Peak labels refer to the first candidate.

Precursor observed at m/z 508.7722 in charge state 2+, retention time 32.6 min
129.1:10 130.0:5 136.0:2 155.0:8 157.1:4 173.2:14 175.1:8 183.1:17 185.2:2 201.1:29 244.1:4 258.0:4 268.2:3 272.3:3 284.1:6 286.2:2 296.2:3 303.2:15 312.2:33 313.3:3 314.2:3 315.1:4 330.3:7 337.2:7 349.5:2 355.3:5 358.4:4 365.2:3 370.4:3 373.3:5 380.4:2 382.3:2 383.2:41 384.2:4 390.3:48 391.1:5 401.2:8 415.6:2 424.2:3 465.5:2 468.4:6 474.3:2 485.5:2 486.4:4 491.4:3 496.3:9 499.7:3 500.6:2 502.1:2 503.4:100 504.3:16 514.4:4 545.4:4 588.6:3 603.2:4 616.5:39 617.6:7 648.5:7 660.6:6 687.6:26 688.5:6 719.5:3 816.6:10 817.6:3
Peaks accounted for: y5+ = 503.4, y4+ = 390.3, b4-H2O+ = 383.2, y6+ = 616.5, b3-H2O+ = 312.2, b2+ = 201.1, y7+ = 687.6, b2-H2O+ = 183.1, y5+ isotope = 504.3, y3+ = 303.2, a2+ = 173.2, y8+ = 816.6, b5-H2O+ = 496.3, y1+ = 175.1, b4+ = 401.2, b3+ = 330.3, y6+ isotope = 617.6, y7+ isotope = 688.5, y4+ isotope = 391.1, b5+ = 514.4, y8+ isotope = 817.6, y3-NH3+ = 286.2
Rank 1: EAEAIISGAR - confident
Modifications: none
Error: +0.0 ppm
Cleavages seen: 7 of 9
Organism: Methylorubrum extorquens
Neutral mass: 1015.530 Da
Order not fixed by the main ion series: E1-A2, G8-A9

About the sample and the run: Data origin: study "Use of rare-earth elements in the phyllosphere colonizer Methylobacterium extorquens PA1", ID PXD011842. The analysed material came from Methylorubrum extorquens PA1. Sample details: strain: PA1; material: bacterial cells. Digestion protease: trypsin. The instrument was Orbitrap Fusion, and the fragmentation method was HCD. Fragment masses are of low resolution, good to about 0.5 m/z.